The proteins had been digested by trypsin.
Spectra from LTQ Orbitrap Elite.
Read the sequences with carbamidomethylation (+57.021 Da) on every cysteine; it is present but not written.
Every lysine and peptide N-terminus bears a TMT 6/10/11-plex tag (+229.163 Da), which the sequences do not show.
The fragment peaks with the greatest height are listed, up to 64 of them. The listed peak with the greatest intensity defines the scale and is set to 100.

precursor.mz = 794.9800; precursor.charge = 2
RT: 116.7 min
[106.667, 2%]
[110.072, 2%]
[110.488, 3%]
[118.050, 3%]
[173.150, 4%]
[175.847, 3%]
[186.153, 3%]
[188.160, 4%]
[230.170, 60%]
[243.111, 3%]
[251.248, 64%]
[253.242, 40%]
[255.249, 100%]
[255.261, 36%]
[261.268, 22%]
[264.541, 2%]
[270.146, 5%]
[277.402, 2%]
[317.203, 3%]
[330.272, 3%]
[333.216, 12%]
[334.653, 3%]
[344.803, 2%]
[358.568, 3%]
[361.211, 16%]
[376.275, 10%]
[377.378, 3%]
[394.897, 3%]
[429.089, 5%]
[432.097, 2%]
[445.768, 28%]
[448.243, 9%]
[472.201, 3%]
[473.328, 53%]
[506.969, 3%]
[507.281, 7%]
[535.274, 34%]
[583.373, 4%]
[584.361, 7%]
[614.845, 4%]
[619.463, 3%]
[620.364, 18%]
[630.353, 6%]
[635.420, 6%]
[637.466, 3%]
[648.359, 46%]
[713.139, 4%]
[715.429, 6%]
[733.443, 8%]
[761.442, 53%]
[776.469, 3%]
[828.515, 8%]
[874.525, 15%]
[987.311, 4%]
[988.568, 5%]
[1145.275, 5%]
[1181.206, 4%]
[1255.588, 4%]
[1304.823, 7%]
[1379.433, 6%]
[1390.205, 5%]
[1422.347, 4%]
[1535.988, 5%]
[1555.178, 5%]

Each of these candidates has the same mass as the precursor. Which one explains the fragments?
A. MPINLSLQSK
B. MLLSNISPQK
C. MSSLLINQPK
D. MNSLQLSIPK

C fits best. Matching the b and y ions to the spectrum gives 2 for A, 3 for B, 11 for C and 3 for D.

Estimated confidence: near certain, 99%
Peak identities: 376.275 (y(1)) | 473.328 (y(2)) | 715.429 (y(4)) | 828.515 (y(5)) | 361.211 (b(1)) | 448.243 (b(2)) | 535.274 (b(3)) | 648.359 (b(4)) | 761.442 (b(5)) | 874.525 (b(6)) | 988.568 (b(7)) | 583.373 (y(3)-H2O) | 584.361 (y(3)-NH3) | 630.353 (b(4)-H2O) | 333.216 (a(1)) | 507.281 (a(3)) | 620.364 (a(4)) | 733.443 (a(5)) | 230.170 (cleaved tag)